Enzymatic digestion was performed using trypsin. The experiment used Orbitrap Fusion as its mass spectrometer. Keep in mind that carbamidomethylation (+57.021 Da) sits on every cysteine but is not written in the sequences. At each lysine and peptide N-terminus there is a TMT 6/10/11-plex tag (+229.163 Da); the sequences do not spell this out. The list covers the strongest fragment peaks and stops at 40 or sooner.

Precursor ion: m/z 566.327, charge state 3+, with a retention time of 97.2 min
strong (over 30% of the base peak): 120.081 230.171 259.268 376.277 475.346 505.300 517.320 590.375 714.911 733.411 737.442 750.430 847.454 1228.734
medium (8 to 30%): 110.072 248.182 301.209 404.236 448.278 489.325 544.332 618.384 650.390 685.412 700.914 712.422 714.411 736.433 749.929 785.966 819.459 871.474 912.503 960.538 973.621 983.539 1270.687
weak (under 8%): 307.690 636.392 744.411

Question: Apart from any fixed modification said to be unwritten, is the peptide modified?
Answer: No modification to report.

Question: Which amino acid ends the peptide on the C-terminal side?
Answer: K, that is, lysine.

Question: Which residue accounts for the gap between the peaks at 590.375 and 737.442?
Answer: Spacing 147.067 -> phenylalanine (F), residue mass 147.068.

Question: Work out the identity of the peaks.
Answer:
847.454: b6
733.411: b5
590.375: y3
376.277: y1
475.346: y2
230.171: tag ion
505.300: b3
737.442: y4
120.081: imm. F
618.384: b4
960.538: b7
819.459: a6
448.278: b2
301.209: b1

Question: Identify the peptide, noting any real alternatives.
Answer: AFGIDNLFDVK
Probability: 0.99